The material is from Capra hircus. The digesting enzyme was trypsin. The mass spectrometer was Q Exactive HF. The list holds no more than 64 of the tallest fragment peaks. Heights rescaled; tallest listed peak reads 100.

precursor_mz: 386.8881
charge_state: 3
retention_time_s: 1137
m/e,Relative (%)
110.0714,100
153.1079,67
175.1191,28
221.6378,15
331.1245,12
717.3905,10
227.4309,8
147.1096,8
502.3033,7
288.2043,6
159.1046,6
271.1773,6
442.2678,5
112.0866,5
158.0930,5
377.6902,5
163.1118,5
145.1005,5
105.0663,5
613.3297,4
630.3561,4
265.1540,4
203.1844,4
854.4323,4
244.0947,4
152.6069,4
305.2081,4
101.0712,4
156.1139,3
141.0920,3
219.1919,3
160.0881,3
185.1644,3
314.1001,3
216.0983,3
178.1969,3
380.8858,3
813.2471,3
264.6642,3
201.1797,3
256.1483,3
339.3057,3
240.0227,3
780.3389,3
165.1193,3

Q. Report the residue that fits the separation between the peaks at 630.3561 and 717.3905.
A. The gap is 87.0344, which matches serine (S), residue mass 87.0320.

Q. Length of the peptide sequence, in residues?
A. Residue count: 7.

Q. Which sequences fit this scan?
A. [iTRAQ8plex]-HSQDVLR
P(correct): 95%

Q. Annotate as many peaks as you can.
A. 175.1191 y1, 288.2043 y2, 502.3033 y4, 630.3561 y5, 717.3905 y6, 442.2678 b1, 221.6378 b1^2, 265.1540 b2^2, 158.0930 y1-17, 271.1773 y2-17, 613.3297 y5-17, 256.1483 b2-18^2, 377.6902 b4-18^2, 854.4323 b5-17, 380.8858 precursor-18^3, 216.0983 int. SQ, 244.0947 int. QD, 331.1245 int. SQD, 101.0712 immonium Q, 110.0714 immonium H, 112.0866 immonium R-17

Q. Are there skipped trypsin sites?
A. Zero.